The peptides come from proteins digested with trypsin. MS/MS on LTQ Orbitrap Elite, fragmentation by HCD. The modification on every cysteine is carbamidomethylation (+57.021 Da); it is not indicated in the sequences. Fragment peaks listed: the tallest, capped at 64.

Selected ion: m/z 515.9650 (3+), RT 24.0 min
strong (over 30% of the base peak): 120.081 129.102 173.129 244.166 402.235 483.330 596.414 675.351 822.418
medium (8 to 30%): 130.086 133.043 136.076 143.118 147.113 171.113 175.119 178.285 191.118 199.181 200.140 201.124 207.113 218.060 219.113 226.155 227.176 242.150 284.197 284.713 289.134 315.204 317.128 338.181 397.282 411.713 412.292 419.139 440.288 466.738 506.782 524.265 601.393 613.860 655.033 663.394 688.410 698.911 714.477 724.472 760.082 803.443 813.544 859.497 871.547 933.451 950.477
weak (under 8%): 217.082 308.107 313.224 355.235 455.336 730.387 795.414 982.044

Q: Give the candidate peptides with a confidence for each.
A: AKIGLIQFCLSAPK (0.99)

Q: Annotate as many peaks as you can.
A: immonium F at 120.081, y1-H2O at 129.102, y1-NH3 at 130.086, immonium C(cam) at 133.043, int IG-CO at 143.118, y1 at 147.113, int IG at 171.113, int LS-CO at 173.129, int LI-CO at 199.181, b2 at 200.140, int LS at 201.124, y2-H2O at 226.155, int LI at 227.176, int IQ at 242.150, y2 at 244.166, int IGL at 284.197, int FC at 308.107, b3 at 313.224, y3 at 315.204, y6²⁺ at 338.181, int LIQ at 355.235, int IGLI at 397.282, y4 at 402.235, y7²⁺ at 411.713, int KIGL at 412.292, a5 at 455.336, y8-H2O²⁺ at 466.738, b5 at 483.330, b6 at 596.414, y6 at 675.351, b7 at 724.472, y7 at 822.418, b8 at 871.547, y8-NH3 at 933.451, y8 at 950.477